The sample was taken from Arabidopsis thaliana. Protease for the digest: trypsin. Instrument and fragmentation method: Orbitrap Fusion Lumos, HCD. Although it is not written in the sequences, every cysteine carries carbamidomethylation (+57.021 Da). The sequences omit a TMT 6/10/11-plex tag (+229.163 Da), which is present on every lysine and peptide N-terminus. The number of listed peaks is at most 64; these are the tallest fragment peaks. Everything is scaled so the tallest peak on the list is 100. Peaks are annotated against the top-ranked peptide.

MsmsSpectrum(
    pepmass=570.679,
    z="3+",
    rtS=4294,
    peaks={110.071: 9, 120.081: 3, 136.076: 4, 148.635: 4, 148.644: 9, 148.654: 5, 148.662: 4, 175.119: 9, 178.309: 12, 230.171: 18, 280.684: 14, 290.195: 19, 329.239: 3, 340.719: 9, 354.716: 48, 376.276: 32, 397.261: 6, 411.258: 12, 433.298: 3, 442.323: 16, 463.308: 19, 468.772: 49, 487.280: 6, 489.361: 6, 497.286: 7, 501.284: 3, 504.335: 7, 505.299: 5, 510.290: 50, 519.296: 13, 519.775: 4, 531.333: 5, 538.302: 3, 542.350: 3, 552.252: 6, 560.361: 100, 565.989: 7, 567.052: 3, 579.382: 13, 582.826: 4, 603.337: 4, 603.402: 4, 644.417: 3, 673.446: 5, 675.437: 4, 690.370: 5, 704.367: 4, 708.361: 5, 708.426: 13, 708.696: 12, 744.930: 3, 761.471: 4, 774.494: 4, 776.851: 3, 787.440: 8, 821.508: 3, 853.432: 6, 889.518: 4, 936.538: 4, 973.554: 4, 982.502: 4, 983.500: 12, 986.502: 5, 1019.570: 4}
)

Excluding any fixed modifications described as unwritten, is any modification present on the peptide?
No.

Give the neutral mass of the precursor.
Take the m/z, subtract 1.00728, multiply what remains by 3, and you get 1709.015 Da.

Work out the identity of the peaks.
376.276 = y1, 463.308 = y2, 560.361 = y3, 280.684 = y3(2+), 673.446 = y4, 774.494 = y5, 889.518 = y6, 329.239 = b1, 442.323 = b2, 579.382 = b3, 290.195 = b3(2+), 708.426 = b4, 354.716 = b4(2+), 821.508 = b5, 411.258 = b5(2+), 936.538 = b6, 468.772 = b6(2+), 519.296 = b7(2+), 542.350 = y3-18, 1019.570 = b7-18, 510.290 = b7-18(2+), 110.071 = immonium H, 230.171 = cleaved tag

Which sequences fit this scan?
VLHELDTLPSK
Chance of being right: 99%

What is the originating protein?
Glutamate decarboxylase 2 (GAD2, Q42472), residues 439 to 449; number of other genes with the same peptide: 1.

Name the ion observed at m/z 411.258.
You are looking at b5(2+) at m/z 411.258, which corresponds to the first 5 residues (VLHEL), charge 2+.